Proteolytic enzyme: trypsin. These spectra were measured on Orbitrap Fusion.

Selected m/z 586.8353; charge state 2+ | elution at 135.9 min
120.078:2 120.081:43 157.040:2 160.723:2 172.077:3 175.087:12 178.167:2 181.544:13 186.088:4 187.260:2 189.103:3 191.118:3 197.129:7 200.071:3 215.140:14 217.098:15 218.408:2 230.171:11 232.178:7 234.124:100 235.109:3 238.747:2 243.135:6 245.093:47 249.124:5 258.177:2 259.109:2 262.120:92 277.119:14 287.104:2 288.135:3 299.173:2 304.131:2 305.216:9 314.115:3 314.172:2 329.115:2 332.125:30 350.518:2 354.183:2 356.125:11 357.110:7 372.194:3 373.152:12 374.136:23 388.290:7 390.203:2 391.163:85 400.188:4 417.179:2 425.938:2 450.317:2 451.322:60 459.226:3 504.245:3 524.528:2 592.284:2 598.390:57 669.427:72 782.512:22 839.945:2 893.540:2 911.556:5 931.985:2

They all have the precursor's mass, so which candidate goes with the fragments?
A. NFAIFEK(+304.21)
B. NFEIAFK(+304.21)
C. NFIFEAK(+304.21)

Answer B: NFEIAFK(+304.21). Matches among the b and y ions: 3 for A, 8 for B and 3 for C.

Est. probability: 95%
Fragment matches: y1 at 451.322, y2 at 598.390, y3 at 669.427, y4 at 782.512, y5 at 911.556, b2 at 262.120, b3 at 391.163, b4 at 504.245, y5-H2O at 893.540, b2-NH3 at 245.093, b3-H2O at 373.152, b3-NH3 at 374.136, a2 at 234.124, internal EI-CO at 215.140, internal EI at 243.135, internal FE-CO at 249.124, internal FE-H2O at 259.109, internal FE at 277.119, internal EIA at 314.172, internal FEI-H2O at 372.194, internal FEI at 390.203, immonium F at 120.081, tag ion at 305.216